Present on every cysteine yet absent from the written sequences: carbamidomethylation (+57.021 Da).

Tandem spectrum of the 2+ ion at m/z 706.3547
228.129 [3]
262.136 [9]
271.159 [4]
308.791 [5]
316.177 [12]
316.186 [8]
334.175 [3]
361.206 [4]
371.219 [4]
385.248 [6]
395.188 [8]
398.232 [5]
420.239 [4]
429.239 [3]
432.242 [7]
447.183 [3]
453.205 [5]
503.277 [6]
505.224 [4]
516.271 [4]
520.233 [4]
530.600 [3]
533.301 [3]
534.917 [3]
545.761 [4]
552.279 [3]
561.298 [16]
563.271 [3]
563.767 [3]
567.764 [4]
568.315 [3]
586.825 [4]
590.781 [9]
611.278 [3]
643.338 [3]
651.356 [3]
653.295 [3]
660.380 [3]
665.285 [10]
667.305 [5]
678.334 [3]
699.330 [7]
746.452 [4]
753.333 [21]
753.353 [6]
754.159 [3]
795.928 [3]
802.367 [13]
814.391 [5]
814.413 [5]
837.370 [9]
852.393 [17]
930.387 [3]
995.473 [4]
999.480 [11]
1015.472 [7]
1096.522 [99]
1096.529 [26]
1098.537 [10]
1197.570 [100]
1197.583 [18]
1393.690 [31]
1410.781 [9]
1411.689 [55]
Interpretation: TITPDAYFAAVDK (prob. 90%)
PTMs: none
Formula: C65H98N14O21
Calculated monoisotopic mass: 1410.7031 Da
Error: -5.8 ppm
Share of listed intensity explained: 15%
Cleavages seen: 7 of 12
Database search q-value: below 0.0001
Stretches of unproven order: T1-I2, D5-F8, D12-K13
Fragment matches:
  1096.529 y10
  1197.583 y11
  999.480 y9
  590.781 y11-NH3++
  262.136 y2
  316.186 b3
  432.242 y4
  503.277 y5
  361.206 y3

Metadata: The sample was digested using trypsin.